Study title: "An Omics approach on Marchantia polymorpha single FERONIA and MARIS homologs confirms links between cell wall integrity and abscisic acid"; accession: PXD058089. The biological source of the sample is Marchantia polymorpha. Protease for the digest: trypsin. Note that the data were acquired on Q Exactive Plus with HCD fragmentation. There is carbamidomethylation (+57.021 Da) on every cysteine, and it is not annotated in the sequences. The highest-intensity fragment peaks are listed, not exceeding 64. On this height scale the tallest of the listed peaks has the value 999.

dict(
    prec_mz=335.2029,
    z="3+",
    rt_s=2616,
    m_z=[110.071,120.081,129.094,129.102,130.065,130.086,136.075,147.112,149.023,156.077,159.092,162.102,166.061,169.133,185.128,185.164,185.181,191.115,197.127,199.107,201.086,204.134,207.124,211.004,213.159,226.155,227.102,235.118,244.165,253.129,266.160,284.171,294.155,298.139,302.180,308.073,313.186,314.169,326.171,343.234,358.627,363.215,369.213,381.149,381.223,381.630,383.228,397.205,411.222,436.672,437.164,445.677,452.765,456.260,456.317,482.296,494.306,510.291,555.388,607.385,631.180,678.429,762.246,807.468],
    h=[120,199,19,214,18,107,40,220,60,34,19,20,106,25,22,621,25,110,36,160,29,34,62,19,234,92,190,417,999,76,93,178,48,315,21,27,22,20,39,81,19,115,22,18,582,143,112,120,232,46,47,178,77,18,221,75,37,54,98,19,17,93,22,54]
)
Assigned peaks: {"y1 +K": 147.112, "y2 +H": 284.171, "y3 +P": 381.223, "y3²⁺": 191.115, "y4 +I": 494.306, "y5 +L": 607.385, "y6 +A": 678.429, "y7 +E": 807.468, "y8²⁺ +P": 452.765, "y8³⁺": 302.180, "b2 +VP": 197.127, "b3 +E": 326.171, "b4 +A": 397.205, "b5 +L": 510.291, "y1-H2O": 129.102, "y1-NH3": 130.086, "y2-H2O": 266.160, "y3-H2O": 363.215, "a2": 169.133, "a4": 369.213, "a5": 482.296, "internal PEA": 298.139, "internal EAL": 314.169, "internal PEAL": 411.222, "imm(H)": 110.071}
Leading candidate: VPEALIPHK (very strong)
Mods: none | Calculated mass: 1002.5862 Da | Error: +0.7 ppm | Precursor neutral mass: 1002.587 Da | Stretches of unproven order: none